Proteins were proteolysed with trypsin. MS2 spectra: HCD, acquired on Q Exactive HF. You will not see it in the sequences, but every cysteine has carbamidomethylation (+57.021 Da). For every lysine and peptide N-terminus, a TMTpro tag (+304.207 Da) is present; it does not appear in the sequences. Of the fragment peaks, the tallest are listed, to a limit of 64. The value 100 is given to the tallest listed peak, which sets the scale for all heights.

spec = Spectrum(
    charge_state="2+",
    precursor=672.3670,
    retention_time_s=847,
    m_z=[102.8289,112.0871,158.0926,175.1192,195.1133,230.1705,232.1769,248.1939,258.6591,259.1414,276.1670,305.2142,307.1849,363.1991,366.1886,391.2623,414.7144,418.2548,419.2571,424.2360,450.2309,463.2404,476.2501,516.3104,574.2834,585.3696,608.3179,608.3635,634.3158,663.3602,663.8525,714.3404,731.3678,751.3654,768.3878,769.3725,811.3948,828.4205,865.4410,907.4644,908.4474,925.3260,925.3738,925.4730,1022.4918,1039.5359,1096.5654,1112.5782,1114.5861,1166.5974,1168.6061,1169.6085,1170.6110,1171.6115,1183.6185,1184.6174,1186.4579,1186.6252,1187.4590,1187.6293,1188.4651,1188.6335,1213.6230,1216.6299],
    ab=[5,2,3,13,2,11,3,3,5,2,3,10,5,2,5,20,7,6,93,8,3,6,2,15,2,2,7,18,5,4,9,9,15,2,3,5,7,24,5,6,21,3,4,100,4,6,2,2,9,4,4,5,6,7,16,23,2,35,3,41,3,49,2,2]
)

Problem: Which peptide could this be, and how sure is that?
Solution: NPPPPSSSTR
Probability: 99%
Alternatives: none

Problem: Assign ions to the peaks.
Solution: 925.47 y9; 419.26 b1; 828.42 y8; 908.45 y9-NH3; 391.26 a1; 731.37 y7; 516.31 b2; 175.12 y1; 305.21 whole tag; 714.34 y7-NH3; 663.85 parent-NH3++; 811.39 y8-NH3; 414.71 y8++; 1171.61 b9 13C2; 907.46 y9-H2O; 1170.61 b9 13C; 463.24 y9++; 634.32 y6; 1169.61 b9; 366.19 y7++; 663.36 parent-H2O++; 158.09 y1-NH3; 450.23 y4; 276.17 y2; 195.11 int PP; 476.25 int PPPPS; 259.14 y2-NH3; 363.20 y3; 112.09 R-NH3 immonium; 585.37 a3

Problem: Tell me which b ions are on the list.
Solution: b1, b2 and b9.

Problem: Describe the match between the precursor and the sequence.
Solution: Calculated m/z: 672.3656; error: +2.1 ppm.